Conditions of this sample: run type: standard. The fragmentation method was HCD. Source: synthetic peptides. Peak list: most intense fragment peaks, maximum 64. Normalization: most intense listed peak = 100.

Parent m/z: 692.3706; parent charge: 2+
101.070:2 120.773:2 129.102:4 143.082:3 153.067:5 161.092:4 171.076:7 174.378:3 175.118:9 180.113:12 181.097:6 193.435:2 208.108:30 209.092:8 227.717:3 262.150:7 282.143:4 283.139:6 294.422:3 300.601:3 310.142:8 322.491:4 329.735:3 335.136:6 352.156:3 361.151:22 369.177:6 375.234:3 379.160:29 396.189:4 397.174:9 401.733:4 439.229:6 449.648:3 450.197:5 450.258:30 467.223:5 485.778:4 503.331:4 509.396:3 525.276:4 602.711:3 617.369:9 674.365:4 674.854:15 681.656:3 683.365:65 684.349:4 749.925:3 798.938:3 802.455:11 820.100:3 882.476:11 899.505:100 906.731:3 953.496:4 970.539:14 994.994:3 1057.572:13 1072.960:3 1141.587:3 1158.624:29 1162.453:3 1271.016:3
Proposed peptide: QPTSAPGQNKISR
P(correct): 99%
Modifications: none
Chemical formula: C57H98N20O20
Mass error: +0.0 ppm
Intensity explained: 65%
Neutral mass: 1382.727 Da
Stretches of unproven order: Q1-P2, G7-Q8
Fragment annotation:
101.070 2 a1
120.773 2 ?
129.102 4 ?
143.082 3 ?
153.067 5 ?
161.092 4 ?
171.076 7 ?
174.378 3 ?
175.118 9 y1
180.113 12 ?
181.097 6 ?
193.435 2 ?
208.108 30 b2-H2O
209.092 8 b2-NH3
227.717 3 ?
262.150 7 y2
282.143 4 ?
283.139 6 internal PGQ
294.422 3 ?
300.601 3 ?
310.142 8 b3-NH3
322.491 4 ?
329.735 3 ?
335.136 6 ?
352.156 3 ?
361.151 22 ?
369.177 6 ?
375.234 3 y3
379.160 29 ?
396.189 4 b4-H2O
397.174 9 b4-NH3
401.733 4 y7 2+
439.229 6 ?
449.648 3 ?
450.197 5 ?
450.258 30 y8 2+
467.223 5 b5-H2O
485.778 4 y9 2+
503.331 4 y4
509.396 3 ?
525.276 4 internal PGQNK
602.711 3 ?
617.369 9 y5
674.365 4 ?
674.854 15 ?
681.656 3 ?
683.365 65 p-H2O 2+
684.349 4 ?
749.925 3 ?
798.938 3 ?
802.455 11 y7
820.100 3 ?
882.476 11 y8-NH3
899.505 100 y8
906.731 3 ?
953.496 4 ?
970.539 14 y9
994.994 3 ?
1057.572 13 y10
1072.960 3 ?
1141.587 3 y11-NH3
1158.624 29 y11
1162.453 3 ?
1271.016 3 ?